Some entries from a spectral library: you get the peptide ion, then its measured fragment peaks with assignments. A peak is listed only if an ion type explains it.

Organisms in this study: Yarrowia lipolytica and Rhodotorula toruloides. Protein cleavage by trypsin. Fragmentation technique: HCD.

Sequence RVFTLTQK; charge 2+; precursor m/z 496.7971
120.080|6% F immonium
129.101|58% y1-H2O
130.085|26% y1-NH3
147.112|58% y1
212.102|5% internal TQ-H2O
230.113|12% internal TQ
239.150|9% b2-NH3
257.160|18% y2-H2O
258.144|43% y2-NH3
275.171|15% y2
350.710|29% b6-H2O^2+
359.714|10% b6^2+
376.217|27% y3
403.246|7% b3
414.738|5% b7-H2O^2+
487.792|87% prec-H2O^2+
488.284|78% prec-NH3^2+
504.291|25% b4
589.380|17% a5
590.355|7% y5
617.376|75% b5
690.427|16% a6
700.413|40% b6-H2O
718.423|91% b6
737.424|7% y6
818.487|25% y7-H2O
819.471|7% y7-NH3
828.476|8% b7-H2O
836.484|5% y7
846.481|100% b7
Estimated probability: 99%